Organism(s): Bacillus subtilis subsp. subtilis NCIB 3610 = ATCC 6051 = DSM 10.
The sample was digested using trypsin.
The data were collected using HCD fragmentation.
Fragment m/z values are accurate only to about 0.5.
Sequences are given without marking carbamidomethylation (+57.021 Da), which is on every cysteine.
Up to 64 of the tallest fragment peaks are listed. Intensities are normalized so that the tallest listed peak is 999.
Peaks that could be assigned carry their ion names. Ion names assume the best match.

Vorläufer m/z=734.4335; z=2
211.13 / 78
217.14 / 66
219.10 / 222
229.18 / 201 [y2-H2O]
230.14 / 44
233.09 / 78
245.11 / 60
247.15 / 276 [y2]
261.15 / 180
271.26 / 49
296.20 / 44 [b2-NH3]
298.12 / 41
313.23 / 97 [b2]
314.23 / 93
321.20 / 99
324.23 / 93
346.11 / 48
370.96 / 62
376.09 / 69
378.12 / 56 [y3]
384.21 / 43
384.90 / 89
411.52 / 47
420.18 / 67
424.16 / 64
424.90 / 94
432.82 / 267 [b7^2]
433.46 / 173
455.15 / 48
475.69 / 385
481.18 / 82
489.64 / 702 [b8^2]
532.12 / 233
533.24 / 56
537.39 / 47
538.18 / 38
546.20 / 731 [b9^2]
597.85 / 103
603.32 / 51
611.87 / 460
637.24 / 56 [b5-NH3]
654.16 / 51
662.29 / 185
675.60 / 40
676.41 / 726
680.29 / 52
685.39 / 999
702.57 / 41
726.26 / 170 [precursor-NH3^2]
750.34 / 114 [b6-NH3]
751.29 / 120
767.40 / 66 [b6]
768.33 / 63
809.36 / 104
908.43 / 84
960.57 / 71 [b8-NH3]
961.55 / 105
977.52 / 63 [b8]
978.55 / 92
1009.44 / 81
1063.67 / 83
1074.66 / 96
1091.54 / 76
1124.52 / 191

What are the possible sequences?
1. RRPMILPIIMEV, 99%

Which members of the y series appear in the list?
y2 and y3.